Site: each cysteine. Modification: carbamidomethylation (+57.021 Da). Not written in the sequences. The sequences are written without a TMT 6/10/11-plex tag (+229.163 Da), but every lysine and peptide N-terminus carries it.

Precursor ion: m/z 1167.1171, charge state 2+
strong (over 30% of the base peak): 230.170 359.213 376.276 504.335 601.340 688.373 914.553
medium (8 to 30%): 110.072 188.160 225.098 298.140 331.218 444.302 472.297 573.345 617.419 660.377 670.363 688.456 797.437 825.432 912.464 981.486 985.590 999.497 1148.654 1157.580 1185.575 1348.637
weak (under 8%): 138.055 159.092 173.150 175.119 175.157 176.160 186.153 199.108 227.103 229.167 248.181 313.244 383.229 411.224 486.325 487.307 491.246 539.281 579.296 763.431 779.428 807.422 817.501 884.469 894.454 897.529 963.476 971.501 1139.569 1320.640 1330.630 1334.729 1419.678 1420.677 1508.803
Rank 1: ELESHSSWYAPEALQK
Conf.: very high, 99%
Mods: only the fixed ones; Elemental formula: C100[13C]8H163N23[15N]2O32; Calculated monoisotopic mass: 2332.2105 Da; Matched intensity: 92%; Cleavages seen: 15 of 15; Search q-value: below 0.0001; From protein: Stromal interaction molecule 1 (Stim1, P70302); Location: 334-349; Measured neutral mass: 2332.220 Da; Residues whose order the peaks leave open: none
Peak labels:
| m/z | ion |
|---|---|
| 376.28 | y(1)+ |
| 504.34 | y(2)+ |
| 617.42 | y(3)+ |
| 688.46 | y(4)+ |
| 817.50 | y(5)+ |
| 914.55 | y(6)+ |
| 985.59 | y(7)+ |
| 1148.65 | y(8)+ |
| 1334.73 | y(9)+ |
| 1508.80 | y(11)+ |
| 359.21 | b(1)+ |
| 472.30 | b(2)+ |
| 601.34 | b(3)+ |
| 688.37 | b(4)+ |
| 825.43 | b(5)+ |
| 912.46 | b(6)+ |
| 999.50 | b(7)+ |
| 1185.58 | b(8)+ |
| 1348.64 | b(9)+ |
| 1419.68 | b(10)+ |
| 486.33 | y(2)-H2O+ |
| 487.31 | y(2)-NH3+ |
| 897.53 | y(6)-NH3+ |
| 670.36 | b(4)-H2O+ |
| 807.42 | b(5)-H2O+ |
| 894.45 | b(6)-H2O+ |
| 981.49 | b(7)-H2O+ |
| 1330.63 | b(9)-H2O+ |
| 331.22 | a(1)+ |
| 444.30 | a(2)+ |
| 573.35 | a(3)+ |
| 660.38 | a(4)+ |
| 797.44 | a(5)+ |
| 884.47 | a(6)+ |
| 971.50 | a(7)+ |
| 1157.58 | a(8)+ |
| 1320.64 | a(9)+ |
| 199.11 | internal PE-CO |
| 225.10 | internal SH |
| 227.10 | internal PE |
| 298.14 | internal APE |
| 411.22 | internal PEAL |
| 539.28 | internal PEALQ |
| 110.07 | imm H |
| 159.09 | imm W |
| 230.17 | whole tag |
| 1420.68 | b(10)+ isotope |

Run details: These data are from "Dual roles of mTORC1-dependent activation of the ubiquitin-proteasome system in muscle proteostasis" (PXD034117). Sampled organism(s): Mus musculus. Sample details: material: skeletal muscle. The proteins underwent trypsin digestion. Spectrometer: Q Exactive HF.